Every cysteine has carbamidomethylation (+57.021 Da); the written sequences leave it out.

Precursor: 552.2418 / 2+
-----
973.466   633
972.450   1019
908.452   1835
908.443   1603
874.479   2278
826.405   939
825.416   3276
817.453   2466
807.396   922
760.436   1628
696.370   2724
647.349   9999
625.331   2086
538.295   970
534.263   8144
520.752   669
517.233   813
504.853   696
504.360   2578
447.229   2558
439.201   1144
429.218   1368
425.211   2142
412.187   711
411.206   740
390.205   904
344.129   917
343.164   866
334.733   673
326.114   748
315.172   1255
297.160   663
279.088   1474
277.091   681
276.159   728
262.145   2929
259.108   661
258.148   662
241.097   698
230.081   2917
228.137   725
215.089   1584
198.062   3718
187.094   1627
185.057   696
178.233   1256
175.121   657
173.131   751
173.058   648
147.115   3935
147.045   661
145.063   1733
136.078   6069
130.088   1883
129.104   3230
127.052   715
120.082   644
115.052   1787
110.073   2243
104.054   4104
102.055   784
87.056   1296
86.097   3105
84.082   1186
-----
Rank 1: MM[Oxidation]EASLYDK
Est. probability: 75%
Alternatives: M[Oxidation]MEASLYDK (prob. 25%)
The doubt is over which residue is modified.
From protein: Dedicator of cytokinesis protein 4 (DOCK4, Q8N1I0)
Protein's organism: Homo sapiens
Observed mass: 1102.469 Da
Interpreted peaks (first sequence): imm. K-NH3 at 84.082, imm. L/I at 86.097, imm. E at 102.055, imm. M at 104.054, y1-H2O at 129.104, y1-NH3 at 130.088, imm. Y at 136.078, y1 at 147.115, b2-CH4SO at 215.089, y2 at 262.145, b2 at 279.088, b3-CH4SO at 344.129, y3 at 425.211, y4 at 538.295, y5 at 625.331, y6 at 696.370, y7 at 825.416, y7 M+1 at 826.405, y8-CH4SO at 908.452, y8 at 972.450, y8 M+1 at 973.466

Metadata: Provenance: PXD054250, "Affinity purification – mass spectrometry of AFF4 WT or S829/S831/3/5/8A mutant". Sample from Homo sapiens. The protein sample was treated with trypsin for digestion. Spectrometer: Orbitrap Fusion Lumos. Charge deconvolution was applied to those fragments whose charge was readable.